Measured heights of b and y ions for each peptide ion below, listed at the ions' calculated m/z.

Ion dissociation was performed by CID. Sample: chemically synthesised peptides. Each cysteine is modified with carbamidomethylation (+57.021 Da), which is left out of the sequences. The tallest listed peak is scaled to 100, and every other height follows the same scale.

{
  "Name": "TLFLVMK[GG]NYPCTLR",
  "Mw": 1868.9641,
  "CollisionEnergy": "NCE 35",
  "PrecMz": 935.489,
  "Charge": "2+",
  "peak_list": [[1695.8597, 6.0, "b13"], [1582.7756, 2.0, "b12"], [1508.7712, 1.0, "y11"], [1481.7279, 1.0, "b11"], [1395.6871, 9.0, "y10"], [1321.6973, 2.0, "b10"], [1296.6188, 31.0, "y9"], [1224.6445, 30.0, "b9"], [1165.5782, 19.0, "y8"], [1061.5812, 7.0, "b8"], [947.5383, 5.0, "b7"], [923.4404, 21.0, "y7"], [884.9655, 5.0, "y13 2+"], [848.4335, 1.0, "b13 2+"], [828.4235, 7.0, "y12 2+"], [809.3975, 21.0, "y6"], [791.8915, 2.0, "b12 2+"], [754.8892, 11.0, "y11 2+"], [741.3676, 1.0, "b11 2+"], [705.4004, 5.0, "b6"], [698.3472, 5.0, "y10 2+"], [661.3523, 1.0, "b10 2+"], [648.8130, 7.0, "y9 2+"], [646.3341, 100.0, "y5"], [612.8259, 2.0, "b9 2+"], [574.3599, 9.0, "b5"], [549.2814, 5.0, "y4"], [531.2943, 1.0, "b8 2+"], [475.2915, 6.0, "b4"], [474.2728, 1.0, "b7 2+"], [389.2507, 2.0, "y3"], [362.2074, 6.0, "b3"], [288.2030, 2.0, "y2"]]
}

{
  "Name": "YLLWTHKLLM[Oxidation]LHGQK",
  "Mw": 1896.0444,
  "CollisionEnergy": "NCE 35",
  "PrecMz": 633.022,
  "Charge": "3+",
  "peak_list": [[1055.6036, 2.0, "b8"], [955.5394, 2.0, "y8"], [942.5196, 1.0, "b7"], [875.9767, 14.0, "b14 2+"], [867.4978, 11.0, "y14 2+"], [842.4553, 5.0, "y7"], [814.4246, 2.0, "b6"], [811.9474, 24.0, "b13 2+"], [810.9557, 100.0, "y13 2+"], [783.4367, 6.0, "b12 2+"], [754.4138, 56.0, "y12 2+"], [729.3712, 6.0, "y6"], [714.9072, 3.0, "b11 2+"], [677.3657, 2.0, "b5"], [661.3741, 27.0, "y11 2+"], [658.3652, 2.0, "b10 2+"], [610.8502, 21.0, "y10 2+"], [584.8475, 6.0, "b9 2+"], [582.3358, 4.0, "y5"], [576.3181, 12.0, "b4"], [542.3208, 6.0, "y9 2+"], [528.3055, 5.0, "b8 2+"], [478.2733, 2.0, "y8 2+"], [469.2518, 3.0, "y4"], [390.2387, 5.0, "b3"], [332.1928, 3.0, "y3"], [277.1547, 14.0, "b2"]]
}

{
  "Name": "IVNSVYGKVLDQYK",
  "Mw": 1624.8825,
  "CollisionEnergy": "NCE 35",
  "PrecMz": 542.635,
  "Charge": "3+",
  "peak_list": [[756.9065, 12.0, "y13 2+"], [707.3723, 100.0, "y12 2+"], [666.3457, 1.0, "y5"], [650.3508, 5.0, "y11 2+"], [606.8348, 2.0, "y10 2+"], [557.3006, 3.0, "y9 2+"], [438.2347, 3.0, "y3"], [213.1598, 5.0, "b2"]]
}

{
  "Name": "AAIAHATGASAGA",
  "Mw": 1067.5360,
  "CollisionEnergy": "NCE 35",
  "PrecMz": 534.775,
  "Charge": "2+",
  "peak_list": [[979.4955, 2.0, "b12"], [926.4690, 4.0, "y11"], [922.4741, 43.0, "b11"], [851.4370, 43.0, "b10"], [813.3849, 10.0, "y10"], [764.4050, 99.0, "b9"], [742.3478, 7.0, "y9"], [693.3679, 11.0, "b8"], [636.3464, 26.0, "b7"], [605.2889, 4.0, "y8"], [499.2567, 7.0, "y12 2+"], [490.2514, 100.0, "b12 2+"], [464.2616, 26.0, "b5"], [461.7407, 78.0, "b11 2+"], [433.2041, 30.0, "y6"], [426.2221, 17.0, "b10 2+"], [407.1961, 1.0, "y10 2+"], [382.7061, 2.0, "b9 2+"], [376.1827, 5.0, "y5"], [327.2027, 3.0, "b4"], [305.1456, 38.0, "y4"], [256.1656, 4.0, "b3"], [218.1135, 11.0, "y3"]]
}